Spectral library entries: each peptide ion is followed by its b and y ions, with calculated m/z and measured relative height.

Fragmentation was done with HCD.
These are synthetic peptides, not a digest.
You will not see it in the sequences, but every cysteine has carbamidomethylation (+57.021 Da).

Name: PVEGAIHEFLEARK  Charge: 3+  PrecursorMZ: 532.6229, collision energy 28
147.113[4] <y1>
197.128[30] <b2>
326.171[6] <b3>
352.690[14] <b7^2>
374.251[8] <y3>
382.227[2] <y6^2>
417.211[17] <b8^2>
446.748[3] <y7^2>
454.230[4] <b5>
490.745[7] <b9^2>
503.294[6] <y4>
515.277[13] <y8^2>
547.287[3] <b10^2>
567.314[4] <b6>
571.819[3] <y9^2>
607.338[3] <y10^2>
611.809[3] <b11^2>
616.378[7] <y5>
635.849[23] <y11^2>
700.370[100] <y12^2>
704.373[2] <b7>
749.904[46] <y13^2>
763.446[13] <y6>
892.489[9] <y7>
1029.548[3] <y8>

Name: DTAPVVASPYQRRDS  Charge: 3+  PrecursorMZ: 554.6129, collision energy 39
106.050[14] <y1>
217.082[23] <b2>
377.178[4] <y3>
461.230[12] <y7^2>
504.746[7] <y8^2>
540.265[33] <y9^2>
589.799[100] <y10^2>
639.333[73] <y11^2>
687.860[94] <y12^2>
723.378[15] <y13^2>
921.454[3] <y7>
1008.486[3] <y8>
1079.523[2] <y9>

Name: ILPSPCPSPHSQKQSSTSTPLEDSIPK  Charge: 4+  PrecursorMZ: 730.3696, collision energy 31
147.113[8] <y1>
227.175[50] <b2>
244.166[100] <y2>
324.228[1] <b3>
357.250[3] <y3>
411.260[1] <b4>
444.282[12] <y4>
449.748[51] <y8^2>
500.271[5] <y9^2>
559.309[6] <y5>
651.319[1] <b12^2>
674.330[8] <b19^3>
688.351[11] <y6>
751.045[2] <y21^3>
801.435[7] <y7>
804.388[5] <y22^3>
809.420[2] <y15^2>
825.732[1] <b23^3>
836.739[23] <y23^3>
865.750[4] <y24^3>
866.428[8] <b16^2>
892.438[4] <b25^3>
898.101[13] <y25^3>
916.952[2] <b17^2>
916.965[2] <y17^2>
985.495[1] <y18^2>
999.536[4] <y9>
1034.021[5] <y19^2>
1086.568[6] <y10>
1126.064[14] <y21^2>
1187.615[3] <y11>
1206.079[1] <y22^2>
1254.605[4] <y23^2>
1274.647[2] <y12>
1361.679[3] <y13>
1489.738[1] <y14>

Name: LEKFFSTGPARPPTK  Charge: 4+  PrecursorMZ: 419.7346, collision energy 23
147.113[8] <y1>
243.134[14] <b2>
256.157[7] <y7^3>
259.652[1] <b4^2>
275.164[6] <y8^3>
308.847[8] <y9^3>
333.186[5] <b5^2>
335.206[3] <y6^2>
337.858[6] <y10^3>
371.229[2] <b3>
376.703[7] <b6^2>
383.732[53] <y7^2>
386.880[3] <y11^3>
412.243[84] <y8^2>
427.226[3] <b7^2>
435.903[1] <y12^3>
442.266[8] <y4>
444.575[2] <b12^3>
455.737[2] <b8^2>
462.767[68] <y9^2>
478.602[59] <y13^3>
506.283[58] <y10^2>
510.609[3] <b14^3>
518.297[6] <b4>
521.616[100] <y14^3>
579.817[14] <y11^2>
598.367[1] <y5>
617.833[1] <b11^2>
653.351[24] <y12^2>
665.366[6] <b5>
666.359[2] <b12^2>
669.404[3] <y6>
752.398[5] <b6>
766.457[3] <y7>
823.478[3] <y8>
853.445[1] <b7>

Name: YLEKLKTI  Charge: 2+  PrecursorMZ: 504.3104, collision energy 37
132.102[51] <y1>
233.150[75] <y2>
277.155[100] <b2>
361.245[98] <y3>
366.237[10] <y6^2>
406.197[27] <b3>
422.779[20] <y7^2>
438.763[14] <b7^2>
474.329[35] <y4>
534.292[15] <b4>
602.424[62] <y5>
647.376[57] <b5>
731.466[93] <y6>
775.471[10] <b6>
844.550[33] <y7>
876.519[9] <b7>

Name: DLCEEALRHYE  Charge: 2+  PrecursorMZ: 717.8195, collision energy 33
148.060[14] <y1>
229.118[60] <b2>
311.124[56] <y2>
389.149[45] <b3>
394.706[4] <y6^2>
448.183[43] <y3>
459.227[6] <y7^2>
494.232[7] <b8^2>
518.192[11] <b4>
523.749[8] <y8^2>
562.761[26] <b9^2>
603.764[100] <y9^2>
604.284[88] <y4>
644.293[10] <b10^2>
647.234[8] <b5>
660.306[25] <y10^2>
717.368[50] <y5>
788.405[93] <y6>
831.355[3] <b7>
917.448[97] <y7>
987.456[56] <b8>
1046.490[95] <y8>
1124.515[30] <b9>
1206.521[73] <y9>

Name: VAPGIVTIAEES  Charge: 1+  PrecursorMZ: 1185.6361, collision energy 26
106.050[1] <y1>
171.113[1] <b2>
235.092[2] <y2>
268.166[26] <b3>
325.187[5] <b4>
364.135[3] <y3>
435.172[6] <y4>
438.271[50] <b5>
537.340[57] <b6>
548.256[3] <y5>
638.387[40] <b7>
649.304[18] <y6>
748.372[8] <y7>
751.471[68] <b8>
822.508[38] <b9>
861.456[1] <y8>
918.478[1] <y9>
951.551[28] <b10>
1015.531[100] <y10>
1080.594[23] <b11>
1086.568[2] <y11>

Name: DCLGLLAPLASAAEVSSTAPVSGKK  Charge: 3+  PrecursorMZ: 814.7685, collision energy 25
147.113[1] <y1>
275.208[1] <y2>
276.065[68] <b2>
332.229[1] <y3>
389.149[18] <b3>
419.261[4] <y4>
446.170[42] <b4>
481.269[1] <y10^2>
559.254[33] <b5>
615.382[10] <y6>
666.362[1] <y14^2>
672.339[18] <b6>
686.420[4] <y7>
709.878[2] <y15^2>
743.376[12] <b7>
745.396[5] <y16^2>
787.467[2] <y8>
801.938[1] <y17^2>
850.465[96] <y18^2>
874.499[5] <y9>
885.983[100] <y19^2>
942.525[95] <y20^2>
961.531[11] <y10>
999.068[19] <y21^2>
1027.578[68] <y22^2>
1060.600[5] <y11>
1084.120[24] <y23^2>
1189.642[4] <y12>
1260.679[4] <y13>
1331.717[2] <y14>
1418.749[3] <y15>
1489.786[1] <y16>
1699.922[3] <y18>

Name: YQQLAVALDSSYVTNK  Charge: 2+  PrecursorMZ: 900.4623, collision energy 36
147.113[8] <y1>
261.156[21] <y2>
292.129[100] <b2>
362.203[47] <y3>
420.188[55] <b3>
457.217[1] <y8^2>
461.272[28] <y4>
533.272[10] <b4>
604.309[9] <b5>
624.335[16] <y5>
703.377[3] <b6>
711.367[11] <y6>
798.399[22] <y7>
913.426[18] <y8>
1026.510[15] <y9>
1097.547[28] <y10>
1196.616[16] <y11>
1267.653[14] <y12>
1380.737[5] <y13>

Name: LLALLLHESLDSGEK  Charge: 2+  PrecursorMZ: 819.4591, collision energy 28
147.113[28] <y1>
227.175[45] <b2>
298.213[74] <b3>
411.297[55] <b4>
420.209[34] <y4>
524.381[41] <b5>
614.314[21] <y11^2>
670.856[17] <y12^2>
706.375[84] <y13^2>
735.352[22] <y7>
1001.453[100] <y9>
1114.537[54] <y10>
1218.709[28] <b11>
1227.622[32] <y11>
1411.743[14] <y13>

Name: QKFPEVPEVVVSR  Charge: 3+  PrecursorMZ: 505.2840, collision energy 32
175.119[23] <y1>
257.161[4] <b2>
262.151[11] <y2>
361.219[29] <y3>
365.200[3] <b6^2>
393.229[100] <y7^2>
404.229[11] <b3>
460.288[57] <y4>
559.356[84] <y5>
629.346[10] <y11^2>
630.325[13] <b5>
688.399[53] <y6>
729.393[23] <b6>
785.452[100] <y7>

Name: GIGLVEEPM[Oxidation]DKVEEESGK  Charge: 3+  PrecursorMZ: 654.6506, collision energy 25
147.113[1] <y1>
171.113[27] <b2>
204.134[2] <y2>
228.134[33] <b3>
291.166[4] <y3>
341.218[20] <b4>
420.209[2] <y4>
440.287[11] <b5>
453.232[1] <y8^2>
510.746[1] <y9^2>
569.329[1] <b6>
584.264[1] <y10^2>
632.790[31] <y11^2>
678.294[3] <y6>
697.311[15] <y12^2>
761.833[61] <y13^2>
777.362[2] <y7>
811.367[100] <y14^2>
867.909[9] <y15^2>
896.419[86] <y16^2>
905.457[2] <y8>
1020.484[1] <y9>
1264.573[3] <y11>
1393.615[1] <y12>

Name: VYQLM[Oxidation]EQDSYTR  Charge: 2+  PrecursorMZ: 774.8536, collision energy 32
175.119[18] <y1>
263.139[59] <b2>
276.167[24] <y2>
391.198[84] <b3>
439.230[19] <y3>
504.282[12] <b4>
523.216[9] <y8^2>
526.262[80] <y4>
579.758[8] <y9^2>
641.289[56] <y5>
643.788[5] <y10^2>
651.317[5] <b5>
725.319[8] <y11^2>
769.348[61] <y6>
780.360[2] <b6>
898.390[100] <y7>
1023.445[1] <b8>
1045.426[82] <y8>
1158.510[77] <y9>
1286.568[27] <y10>
1449.631[3] <y11>

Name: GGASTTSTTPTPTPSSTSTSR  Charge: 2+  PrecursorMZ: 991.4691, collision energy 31
175.119[2] <y1>
186.087[2] <b3>
262.151[3] <y2>
273.119[3] <b4>
363.199[2] <y3>
374.167[4] <b5>
450.231[4] <y4>
475.215[4] <b6>
510.751[2] <y10^2>
551.278[3] <y5>
562.247[3] <b7>
609.802[4] <y12^2>
638.310[3] <y6>
660.326[3] <y13^2>
663.294[2] <b8>
725.342[1] <y7>
764.342[5] <b9>
804.889[1] <y16^2>
822.395[25] <y8>
855.413[1] <y17^2>
861.395[1] <b10>
898.929[1] <y18^2>
923.443[2] <y9>
962.443[3] <b11>
1020.496[33] <y10>
1121.543[4] <y11>
1160.543[2] <b13>
1218.596[100] <y12>
1319.644[18] <y13>
1420.691[9] <y14>
1507.724[7] <y15>
1608.771[2] <y16>